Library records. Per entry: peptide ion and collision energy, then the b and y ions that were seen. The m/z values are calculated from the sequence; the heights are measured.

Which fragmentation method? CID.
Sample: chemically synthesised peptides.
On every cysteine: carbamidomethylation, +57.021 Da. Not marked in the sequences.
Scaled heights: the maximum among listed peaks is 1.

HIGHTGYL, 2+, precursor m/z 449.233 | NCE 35
223.119(0.150) (b4^2+);
251.150(0.200) (b2);
273.643(0.050) (b5^2+);
295.165(0.180) (y2);
302.154(0.270) (b6^2+);
308.172(0.020) (b3);
352.187(0.020) (y3);
383.685(1.000) (b7^2+);
546.278(0.060) (b5);
603.300(0.220) (b6);
647.315(0.240) (y6);
760.399(0.090) (y7);
766.363(0.090) (b7)

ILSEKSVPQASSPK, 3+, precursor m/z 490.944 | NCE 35
227.175(0.110) (b2);
357.693(0.270) (y7^2+);
418.230(0.020) (y4);
579.312(0.020) (y11^2+);
614.333(0.040) (b12^2+);
617.325(0.010) (y6);
622.828(1.000) (y12^2+);
679.370(0.090) (y13^2+);
714.378(0.040) (y7);
757.445(0.060) (b7)

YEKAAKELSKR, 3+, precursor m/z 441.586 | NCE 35
175.119(0.100) (y1);
246.626(0.020) (b4^2+);
252.169(0.070) (y4^2+);
293.113(0.180) (b2);
303.214(0.030) (y2);
316.690(0.080) (y5^2+);
346.192(0.060) (b6^2+);
380.737(0.040) (y6^2+);
390.246(0.220) (y3);
410.714(0.150) (b7^2+);
416.256(0.120) (y7^2+);
421.208(0.080) (b3);
451.775(0.280) (y8^2+);
467.256(0.060) (b8^2+);
492.245(0.050) (b4);
503.330(0.260) (y4);
510.772(0.050) (b9^2+);
515.822(1.000) (y9^2+);
563.282(0.110) (b5);
574.819(0.140) (b10^2+);
580.343(0.240) (y10^2+);
632.373(0.170) (y5);
691.377(0.060) (b6);
760.468(0.020) (y6);
820.420(0.020) (b7);
831.505(0.010) (y7);
902.542(0.020) (y8)

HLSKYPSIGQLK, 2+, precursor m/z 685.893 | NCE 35
251.150(0.438) (b2);
260.197(0.025) (y2);
338.182(0.050) (b3);
445.277(0.088) (y4);
466.277(0.062) (b4);
492.269(0.038) (b9^2+);
556.298(0.137) (b10^2+);
558.361(0.038) (y5);
560.822(0.025) (y10^2+);
612.840(0.162) (b11^2+);
617.364(0.188) (y11^2+);
629.341(0.225) (b5);
645.393(0.025) (y6);
742.446(0.575) (y7);
905.509(0.400) (y8);
926.509(0.050) (b8);
983.531(0.025) (b9);
1033.604(0.150) (y9);
1111.589(0.038) (b10);
1120.636(1.000) (y10);
1224.674(0.038) (b11);
1233.720(0.050) (y11)

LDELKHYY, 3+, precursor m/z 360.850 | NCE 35
182.081(0.040) (y1);
229.118(0.050) (b2);
345.145(0.100) (y2);
426.716(0.070) (y6^2+);
450.235(0.020) (b7^2+);
484.230(1.000) (y7^2+)

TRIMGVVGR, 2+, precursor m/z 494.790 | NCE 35
258.156(0.286) (b2);
444.266(0.143) (y8^2+);
487.299(0.428) (y5);
618.339(0.571) (y6);
658.370(0.286) (b6);
731.423(1.000) (y7);
757.439(0.428) (b7);
814.460(0.286) (b8)

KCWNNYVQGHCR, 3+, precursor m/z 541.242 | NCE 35
175.119(0.085) (y1);
236.608(0.064) (y3^2+);
265.119(0.043) (y4^2+);
289.133(0.043) (b2);
329.148(0.149) (y5^2+);
335.150(0.149) (y2);
352.153(0.043) (b5^2+);
378.682(0.085) (y6^2+);
433.684(0.298) (b6^2+);
460.214(0.149) (y7^2+);
472.209(0.213) (y3);
475.212(0.149) (b3);
483.219(0.106) (b7^2+);
517.235(0.149) (y8^2+);
529.230(0.851) (y4);
574.257(0.064) (y9^2+);
575.759(0.043) (b9^2+);
589.255(0.021) (b4);
644.288(0.064) (b10^2+);
657.289(0.745) (y5);
667.296(0.298) (y10^2+);
703.298(0.298) (b5);
724.303(0.064) (b11^2+);
747.312(1.000) (y11^2+);
756.357(0.255) (y6);
866.361(0.319) (b6);
919.420(0.021) (y7);
965.430(0.128) (b7)

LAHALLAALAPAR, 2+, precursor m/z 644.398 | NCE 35
246.156(0.020) (y2);
299.687(0.010) (y6^2+);
322.187(0.110) (b3);
343.209(0.720) (y3);
345.719(0.010) (b7^2+);
393.224(0.150) (b4);
414.246(0.950) (y4);
437.779(0.020) (b9^2+);
448.290(0.020) (y9^2+);
506.309(0.350) (b5);
521.824(0.130) (b11^2+);
527.330(0.430) (y5);
552.338(0.730) (y11^2+);
557.343(0.020) (b12^2+);
587.856(0.210) (y12^2+);
598.367(0.550) (y6);
619.393(0.470) (b6);
669.404(0.600) (y7);
690.430(0.420) (b7);
761.467(0.450) (b8);
782.488(0.460) (y8);
874.551(1.000) (b9);
895.572(0.360) (y9);
945.588(0.990) (b10);
966.609(0.240) (y10);
1042.641(0.160) (b11);
1103.668(0.010) (y11);
1113.678(0.030) (b12)

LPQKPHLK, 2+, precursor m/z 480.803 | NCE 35
147.113(0.010) (y1);
211.144(0.030) (b2);
260.197(0.030) (y2);
339.203(0.020) (b3);
351.208(0.040) (b6^2+);
375.735(0.030) (y6^2+);
397.256(0.010) (y3);
407.750(0.080) (b7^2+);
424.261(1.000) (y7^2+);
467.298(0.040) (b4);
494.309(0.130) (y4);
622.404(0.090) (y5);
701.409(0.060) (b6);
750.462(0.110) (y6);
814.493(0.080) (b7);
847.515(0.020) (y7)